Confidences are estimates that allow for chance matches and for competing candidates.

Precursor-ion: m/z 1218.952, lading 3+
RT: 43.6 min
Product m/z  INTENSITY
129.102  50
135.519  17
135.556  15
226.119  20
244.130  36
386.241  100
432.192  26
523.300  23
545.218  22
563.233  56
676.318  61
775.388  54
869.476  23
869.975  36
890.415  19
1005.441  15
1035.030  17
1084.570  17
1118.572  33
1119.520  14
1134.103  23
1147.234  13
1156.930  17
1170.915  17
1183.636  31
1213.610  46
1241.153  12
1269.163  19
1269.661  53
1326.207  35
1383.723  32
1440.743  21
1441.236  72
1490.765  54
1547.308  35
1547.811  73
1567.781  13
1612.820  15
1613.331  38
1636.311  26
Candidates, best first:
  GMDKMLVDDLGDVVVTNDGVTILREMSVEHPAAK, probability 0.90
Calculated monoisotopic mass: 3653.8103 Da; Observed mass: 3653.834 Da; Residues the ladder does not order: G1-K4, G11-D18, G19-E29, P31-K34
Fragment annotation: 386.241 y4+; 676.318 b6+; 563.233 b5+; 775.388 b7+; 1269.661 y24++ 13C; 129.102 y1-H2O+; 869.975 y16++ 13C; 432.192 b4+; 869.476 y16++; 523.300 y5+; 545.218 b5-H2O+; 1269.163 y24++; 890.415 b8+; 1005.441 b9+

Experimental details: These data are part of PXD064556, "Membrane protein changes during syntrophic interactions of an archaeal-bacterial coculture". The study covers Nitratidesulfovibrio vulgaris str. Hildenborough and Methanococcus maripaludis S2. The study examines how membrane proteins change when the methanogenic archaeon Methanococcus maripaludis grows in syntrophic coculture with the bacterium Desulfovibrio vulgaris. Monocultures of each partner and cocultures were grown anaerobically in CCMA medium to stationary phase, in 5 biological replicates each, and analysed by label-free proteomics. Sample conditions: treatment: monoculture; material: whole cells; medium: CCMA medium, anaerobic, 37 °C; time: stationary phase. Proteolysis: trypsin. Spectra were recorded on Orbitrap Exploris 480 using HCD fragmentation.